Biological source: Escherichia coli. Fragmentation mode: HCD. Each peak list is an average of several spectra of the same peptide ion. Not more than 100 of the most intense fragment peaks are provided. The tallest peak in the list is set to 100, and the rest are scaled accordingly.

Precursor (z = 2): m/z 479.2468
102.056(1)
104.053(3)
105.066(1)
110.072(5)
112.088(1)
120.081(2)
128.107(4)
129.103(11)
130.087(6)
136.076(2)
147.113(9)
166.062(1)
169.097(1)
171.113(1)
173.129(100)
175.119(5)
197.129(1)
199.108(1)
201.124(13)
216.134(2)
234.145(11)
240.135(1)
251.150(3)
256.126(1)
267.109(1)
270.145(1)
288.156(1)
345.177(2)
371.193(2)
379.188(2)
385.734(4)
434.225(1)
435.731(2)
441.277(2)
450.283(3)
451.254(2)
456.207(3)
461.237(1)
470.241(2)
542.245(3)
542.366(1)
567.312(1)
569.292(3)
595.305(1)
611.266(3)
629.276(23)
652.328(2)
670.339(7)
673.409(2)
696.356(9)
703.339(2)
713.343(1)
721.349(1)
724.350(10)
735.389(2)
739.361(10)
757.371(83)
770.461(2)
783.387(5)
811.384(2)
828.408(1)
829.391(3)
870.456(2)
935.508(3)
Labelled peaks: 129.103 [y1-H2O], 130.087 [y1-NH3], 147.113 [y1], 173.129 [a2], 201.124 [b2], 216.134 [y2-H2O], 234.145 [y2], 270.145 [b3-H2O], 288.156 [b3], 371.193 [b4-H2O], 379.188 [y7++], 435.731 [y8++], 456.207 [y4], 470.241 [precursor-H2O++], 569.292 [y5], 652.328 [y6-H2O], 670.339 [y6], 696.356 [a7], 724.350 [b7], 739.361 [y7-H2O], 757.371 [y7], 783.387 [a8], 811.384 [b8], 870.456 [y8]
Proposed peptide: SISTIAESK and a sodium ion in place of a proton (+21.982 Da), position not fixed by the fragments
Confidence: 99%
Also possible: nothing close
Protein: Glutamate decarboxylase beta (gadB, P69910)
Location: 22-30
Species: Escherichia coli